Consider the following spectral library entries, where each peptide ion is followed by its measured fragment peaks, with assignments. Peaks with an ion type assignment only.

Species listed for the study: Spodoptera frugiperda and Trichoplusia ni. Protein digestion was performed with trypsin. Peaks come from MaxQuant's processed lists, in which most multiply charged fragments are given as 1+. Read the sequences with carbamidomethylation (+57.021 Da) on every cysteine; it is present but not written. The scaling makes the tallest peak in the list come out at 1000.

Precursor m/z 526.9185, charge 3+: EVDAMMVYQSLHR
(136.076,136) "Imm-Y"
(159.077,37) "internal DA-CO"
(175.118,66) "y1+"
(187.072,48) "internal DA"
(201.124,352) "a2+"
(203.121,118) "internal MV-CO"
(211.108,149) "b2-H2O+"
(229.120,29) "b2+"
(231.116,40) "internal MV"
(235.093,44) "internal MM-CO"
(263.089,118) "internal MM"
(292.128,32) "internal YQ"
(312.177,112) "y2+"
(318.110,224) "internal DAM"
(326.134,196) "b3-H2O+"
(397.173,120) "b4-H2O+"
(402.213,138) "y6++"
(449.151,38) "internal DAMM"
(512.292,208) "y4+"
(517.268,212) "y8++"
(618.305,55) "y10++"
(640.350,317) "y5+"
(675.818,108) "y11++"
(803.417,1000) "y6+"
(902.481,652) "y7+"
(1033.524,212) "y8+"
(1164.576,114) "y9+"
Match confidence: near certain, 99%

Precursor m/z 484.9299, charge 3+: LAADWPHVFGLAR
(157.133,174) "a2+"
(159.092,408) "Imm-W"
(185.128,305) "b2+"
(235.118,100) "internal PH"
(448.756,132) "y8++"
(541.807,95) "y9++"
(563.332,325) "y5+"
(634.829,130) "y11++"
(662.400,458) "y6+"
(670.349,87) "y12++"
(799.463,736) "y7+"
(896.512,1000) "y8+"
Match confidence: near certain, 99%

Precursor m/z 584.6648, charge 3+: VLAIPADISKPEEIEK
(129.102,25) "y1-H2O+"
(141.103,15) "internal PA-CO"
(147.113,30) "y1+"
(157.134,47) "internal LA-CO"
(169.097,18) "internal PA"
(185.129,32) "internal LA"
(185.165,200) "a2+"
(213.160,117) "b2+"
(276.157,20) "y2+"
(284.125,98) "internal PAD"
(284.197,93) "b3+"
(397.209,48) "internal IPAD"
(484.238,17) "internal KPEE"
(594.311,41) "y10++"
(612.336,33) "internal PADISK"
(744.377,146) "y6+"
(872.477,33) "y7+"
(959.502,106) "y8+"
(1072.587,37) "y9+"
(1187.617,57) "y10+"
(1258.648,53) "y11+"
(1355.706,1000) "y12+"
(1468.790,72) "y13+"
(1539.824,61) "y14+"
Match confidence: near certain, 99%

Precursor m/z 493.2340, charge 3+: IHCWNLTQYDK
(129.102,289) "y1-H2O+"
(147.113,354) "y1+"
(212.103,185) "internal TQ-H2O"
(230.113,418) "internal TQ"
(251.150,393) "b2+"
(262.140,322) "y2+"
(411.183,721) "b3+"
(425.204,1000) "y3+"
(536.242,757) "y4-NH3+"
(553.261,789) "y4+"
(654.308,954) "y5+"
(711.306,660) "b5+"
Match confidence: near certain, 99%